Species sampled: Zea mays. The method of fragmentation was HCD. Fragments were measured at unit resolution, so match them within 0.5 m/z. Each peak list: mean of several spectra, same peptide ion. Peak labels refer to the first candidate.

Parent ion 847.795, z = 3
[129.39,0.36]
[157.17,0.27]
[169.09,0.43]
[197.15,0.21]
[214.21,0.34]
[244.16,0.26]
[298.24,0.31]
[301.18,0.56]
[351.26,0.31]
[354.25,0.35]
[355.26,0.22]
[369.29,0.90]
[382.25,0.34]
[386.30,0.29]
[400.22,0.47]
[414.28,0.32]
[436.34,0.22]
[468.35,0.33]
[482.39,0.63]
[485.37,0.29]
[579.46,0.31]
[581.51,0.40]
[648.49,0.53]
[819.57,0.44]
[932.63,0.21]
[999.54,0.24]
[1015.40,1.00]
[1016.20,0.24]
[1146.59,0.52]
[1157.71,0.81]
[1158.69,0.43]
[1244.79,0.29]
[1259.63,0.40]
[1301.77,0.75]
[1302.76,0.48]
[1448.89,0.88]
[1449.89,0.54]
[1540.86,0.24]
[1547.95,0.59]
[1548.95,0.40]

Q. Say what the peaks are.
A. y_5 648.49; y_7 819.57; y_8 932.63; y_10 1157.71; y_10^2 579.46; y_11 1244.79; y_12 1301.77; y_13 1448.89; y_14 1547.95; y_19^2 1015.40; b_2 157.17; b_3 214.21; b_5 400.22; b_3-NH3 197.15; a_6 485.37; y_10 iso1 1158.69; y_12 iso1 1302.76; y_13 iso1 1449.89; y_14 iso1 1548.95

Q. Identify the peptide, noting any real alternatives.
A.
- VGGADIPVTAIVFGSPQIGNPEFKK (0.99)

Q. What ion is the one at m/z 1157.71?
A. The peak at m/z 1157.71 is the ion y_10, which here means the last 10 residues (PQIGNPEFKK), charge 1+.

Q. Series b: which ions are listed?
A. b2, b3 and b5.